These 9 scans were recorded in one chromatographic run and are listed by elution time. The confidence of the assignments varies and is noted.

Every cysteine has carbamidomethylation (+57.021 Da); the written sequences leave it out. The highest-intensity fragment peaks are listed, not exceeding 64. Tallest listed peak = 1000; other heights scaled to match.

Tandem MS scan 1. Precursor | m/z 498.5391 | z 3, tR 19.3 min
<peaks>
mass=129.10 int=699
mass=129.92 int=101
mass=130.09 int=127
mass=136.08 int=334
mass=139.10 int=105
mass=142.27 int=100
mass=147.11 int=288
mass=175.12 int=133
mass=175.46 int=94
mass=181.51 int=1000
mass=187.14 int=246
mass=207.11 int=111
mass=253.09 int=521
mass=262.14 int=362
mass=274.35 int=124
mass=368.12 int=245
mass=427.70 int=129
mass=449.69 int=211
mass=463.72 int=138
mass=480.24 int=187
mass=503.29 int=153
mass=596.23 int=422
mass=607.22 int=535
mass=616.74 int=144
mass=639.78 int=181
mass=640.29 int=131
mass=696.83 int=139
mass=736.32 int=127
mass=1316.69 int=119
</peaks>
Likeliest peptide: none found

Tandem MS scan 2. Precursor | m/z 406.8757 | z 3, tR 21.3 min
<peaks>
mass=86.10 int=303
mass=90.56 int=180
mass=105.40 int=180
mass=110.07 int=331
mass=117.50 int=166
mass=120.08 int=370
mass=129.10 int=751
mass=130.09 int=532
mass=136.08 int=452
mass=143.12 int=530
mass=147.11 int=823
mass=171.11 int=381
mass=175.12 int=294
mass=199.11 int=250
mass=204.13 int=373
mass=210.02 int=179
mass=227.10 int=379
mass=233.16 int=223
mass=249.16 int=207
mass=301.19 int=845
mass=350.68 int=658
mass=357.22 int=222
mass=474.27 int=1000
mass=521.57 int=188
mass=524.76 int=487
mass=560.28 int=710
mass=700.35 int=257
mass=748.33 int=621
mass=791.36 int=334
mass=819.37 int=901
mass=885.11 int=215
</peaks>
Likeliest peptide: VAFERGEEPGK (90%)
Monoisotopic mass: 1217.6041 Da
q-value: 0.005
Source protein: ATP-dependent RNA helicase A (DHX9, Q08211)
What each peak is:
F immonium 120.08
y1-18 129.10
y1-17 130.09
a2 143.12
y1 147.11
b2 171.11
y2 204.13
y3 301.19
y9(2+) 524.76
y10(2+) 560.28

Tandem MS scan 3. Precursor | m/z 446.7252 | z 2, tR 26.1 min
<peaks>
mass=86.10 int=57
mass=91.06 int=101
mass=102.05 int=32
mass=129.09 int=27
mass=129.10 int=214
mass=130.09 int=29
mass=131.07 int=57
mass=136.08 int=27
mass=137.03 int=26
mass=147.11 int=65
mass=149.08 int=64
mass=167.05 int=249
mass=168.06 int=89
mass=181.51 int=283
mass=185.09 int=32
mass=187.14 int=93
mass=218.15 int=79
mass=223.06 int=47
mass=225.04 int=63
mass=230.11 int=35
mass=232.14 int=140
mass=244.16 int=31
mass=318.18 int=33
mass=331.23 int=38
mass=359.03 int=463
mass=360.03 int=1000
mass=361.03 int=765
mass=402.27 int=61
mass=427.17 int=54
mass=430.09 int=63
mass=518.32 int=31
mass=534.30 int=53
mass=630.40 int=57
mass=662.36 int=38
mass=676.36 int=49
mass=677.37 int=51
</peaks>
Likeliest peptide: ETEMALAK (90%)
Monoisotopic mass: 891.4372 Da
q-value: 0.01
Source protein: Microtubule-associated protein 4 (MAP4, P27816)
What each peak is:
L/I immonium 86.10
a1 102.05
y1-18 129.10
y1-17 130.09
y1 147.11
y2 218.15
y3 331.23
y4 402.27
y6 662.36

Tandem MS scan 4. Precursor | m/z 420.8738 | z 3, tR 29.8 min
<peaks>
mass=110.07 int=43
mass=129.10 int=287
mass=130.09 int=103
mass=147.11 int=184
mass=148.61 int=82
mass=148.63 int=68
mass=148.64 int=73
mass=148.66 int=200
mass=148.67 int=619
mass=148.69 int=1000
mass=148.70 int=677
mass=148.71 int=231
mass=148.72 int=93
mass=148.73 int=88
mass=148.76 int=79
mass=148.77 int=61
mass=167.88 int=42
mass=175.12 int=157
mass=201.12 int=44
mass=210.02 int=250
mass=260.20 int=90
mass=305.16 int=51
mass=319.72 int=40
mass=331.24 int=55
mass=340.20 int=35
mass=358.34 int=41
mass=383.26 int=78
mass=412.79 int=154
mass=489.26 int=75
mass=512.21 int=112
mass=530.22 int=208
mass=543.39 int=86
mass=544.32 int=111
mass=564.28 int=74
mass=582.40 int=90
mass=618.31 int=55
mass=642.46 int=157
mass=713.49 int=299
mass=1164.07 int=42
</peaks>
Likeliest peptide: no peptide assigned

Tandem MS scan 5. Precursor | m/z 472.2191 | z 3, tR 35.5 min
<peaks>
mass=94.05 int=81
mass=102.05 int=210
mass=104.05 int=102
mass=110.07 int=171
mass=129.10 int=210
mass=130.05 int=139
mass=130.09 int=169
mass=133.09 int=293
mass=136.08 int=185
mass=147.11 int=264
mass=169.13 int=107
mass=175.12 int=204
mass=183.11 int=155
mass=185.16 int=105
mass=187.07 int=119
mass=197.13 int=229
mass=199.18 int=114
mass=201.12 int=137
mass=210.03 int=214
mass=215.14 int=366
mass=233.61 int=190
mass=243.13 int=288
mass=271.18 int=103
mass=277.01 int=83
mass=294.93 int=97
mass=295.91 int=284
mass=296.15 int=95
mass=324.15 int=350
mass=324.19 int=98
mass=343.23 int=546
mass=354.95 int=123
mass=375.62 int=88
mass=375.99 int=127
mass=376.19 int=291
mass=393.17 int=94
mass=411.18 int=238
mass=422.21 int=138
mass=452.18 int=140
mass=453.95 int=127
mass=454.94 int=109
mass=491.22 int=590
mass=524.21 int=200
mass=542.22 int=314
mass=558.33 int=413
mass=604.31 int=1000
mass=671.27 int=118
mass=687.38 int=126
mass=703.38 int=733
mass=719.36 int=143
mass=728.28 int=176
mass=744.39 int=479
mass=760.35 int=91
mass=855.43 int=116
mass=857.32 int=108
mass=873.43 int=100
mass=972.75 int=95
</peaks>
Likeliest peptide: unknown

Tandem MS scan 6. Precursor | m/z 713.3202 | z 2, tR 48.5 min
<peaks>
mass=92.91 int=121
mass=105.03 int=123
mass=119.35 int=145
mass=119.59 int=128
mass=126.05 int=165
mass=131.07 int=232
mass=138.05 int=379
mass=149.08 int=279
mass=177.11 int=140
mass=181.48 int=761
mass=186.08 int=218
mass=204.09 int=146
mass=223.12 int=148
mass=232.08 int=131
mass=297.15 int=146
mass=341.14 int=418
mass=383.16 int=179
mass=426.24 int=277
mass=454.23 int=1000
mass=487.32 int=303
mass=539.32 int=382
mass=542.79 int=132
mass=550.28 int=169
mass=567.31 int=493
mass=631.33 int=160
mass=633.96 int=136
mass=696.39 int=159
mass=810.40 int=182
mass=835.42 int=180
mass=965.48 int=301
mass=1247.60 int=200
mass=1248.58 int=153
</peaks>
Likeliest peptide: no reliable match

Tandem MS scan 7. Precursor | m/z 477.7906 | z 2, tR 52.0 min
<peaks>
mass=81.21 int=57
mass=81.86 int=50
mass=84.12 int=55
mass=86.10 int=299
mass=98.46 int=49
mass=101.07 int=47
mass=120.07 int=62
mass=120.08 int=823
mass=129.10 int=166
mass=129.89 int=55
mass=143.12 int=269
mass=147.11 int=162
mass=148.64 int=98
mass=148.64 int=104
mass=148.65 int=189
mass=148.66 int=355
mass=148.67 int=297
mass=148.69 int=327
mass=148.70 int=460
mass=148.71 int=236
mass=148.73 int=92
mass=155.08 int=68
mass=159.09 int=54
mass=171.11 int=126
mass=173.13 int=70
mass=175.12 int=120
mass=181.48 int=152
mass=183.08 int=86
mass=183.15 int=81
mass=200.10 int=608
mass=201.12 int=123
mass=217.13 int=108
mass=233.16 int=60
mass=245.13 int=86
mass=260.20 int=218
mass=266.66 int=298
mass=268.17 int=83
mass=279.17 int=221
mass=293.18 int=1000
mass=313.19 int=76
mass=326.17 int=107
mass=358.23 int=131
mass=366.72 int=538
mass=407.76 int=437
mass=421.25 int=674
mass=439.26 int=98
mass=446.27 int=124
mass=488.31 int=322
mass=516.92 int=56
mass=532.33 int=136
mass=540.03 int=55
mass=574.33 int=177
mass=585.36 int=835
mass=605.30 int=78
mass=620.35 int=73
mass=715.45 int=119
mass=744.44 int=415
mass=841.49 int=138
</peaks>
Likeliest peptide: LPGLQATVR (90%)
Monoisotopic mass: 953.5658 Da
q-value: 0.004
Source protein: Nuclear pore complex protein Nup205 (NUP205, Q92621)
What each peak is:
L/I immonium 86.10
Q immonium 101.07
y1 175.12
a2 183.15
b3 268.17
y8(2+) 421.25
y4 446.27
y5 574.33
y7 744.44
y8 841.49

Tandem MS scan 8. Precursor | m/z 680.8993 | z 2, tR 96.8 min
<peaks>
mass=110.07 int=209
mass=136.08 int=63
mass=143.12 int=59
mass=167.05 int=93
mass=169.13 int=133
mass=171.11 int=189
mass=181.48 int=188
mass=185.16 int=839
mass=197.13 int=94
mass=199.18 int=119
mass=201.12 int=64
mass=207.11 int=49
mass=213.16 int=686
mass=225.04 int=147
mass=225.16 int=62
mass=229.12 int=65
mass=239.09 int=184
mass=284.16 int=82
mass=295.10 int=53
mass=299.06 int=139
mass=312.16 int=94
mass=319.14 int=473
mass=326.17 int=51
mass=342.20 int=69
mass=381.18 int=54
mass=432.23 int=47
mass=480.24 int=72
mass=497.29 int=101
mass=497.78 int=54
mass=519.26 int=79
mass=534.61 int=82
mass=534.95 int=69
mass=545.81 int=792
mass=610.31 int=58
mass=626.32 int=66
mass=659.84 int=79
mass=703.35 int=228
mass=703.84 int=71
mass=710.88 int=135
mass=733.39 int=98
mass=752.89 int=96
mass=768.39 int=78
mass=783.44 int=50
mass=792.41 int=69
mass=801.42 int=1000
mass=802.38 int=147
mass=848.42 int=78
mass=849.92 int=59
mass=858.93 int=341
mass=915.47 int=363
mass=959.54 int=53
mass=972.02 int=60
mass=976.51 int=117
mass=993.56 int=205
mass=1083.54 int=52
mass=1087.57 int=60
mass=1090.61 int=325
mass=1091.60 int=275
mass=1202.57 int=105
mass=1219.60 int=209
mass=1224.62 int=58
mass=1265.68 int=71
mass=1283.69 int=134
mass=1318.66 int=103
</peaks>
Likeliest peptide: no peptide assigned

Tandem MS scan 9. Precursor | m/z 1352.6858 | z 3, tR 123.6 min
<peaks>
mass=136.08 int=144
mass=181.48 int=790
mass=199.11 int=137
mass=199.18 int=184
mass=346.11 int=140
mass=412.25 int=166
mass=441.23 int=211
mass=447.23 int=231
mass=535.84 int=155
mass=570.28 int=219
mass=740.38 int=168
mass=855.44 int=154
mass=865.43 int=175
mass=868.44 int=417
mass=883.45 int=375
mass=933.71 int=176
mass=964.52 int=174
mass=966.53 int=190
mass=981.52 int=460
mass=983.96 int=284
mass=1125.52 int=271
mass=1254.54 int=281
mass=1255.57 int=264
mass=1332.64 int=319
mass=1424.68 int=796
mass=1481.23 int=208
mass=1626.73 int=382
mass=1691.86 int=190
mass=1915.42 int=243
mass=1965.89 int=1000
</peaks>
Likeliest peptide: no peptide assigned

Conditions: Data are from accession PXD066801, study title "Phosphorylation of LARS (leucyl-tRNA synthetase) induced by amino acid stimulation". The analysed material came from Homo sapiens. Sample conditions: strain: HEK293T; material: cells; genotype: overexpression of FLAG-tagged LARS; extract: anti-FLAG affinity purification, in-gel digest of LARS band. The proteins underwent trypsin digestion. MS/MS acquired on Orbitrap Eclipse.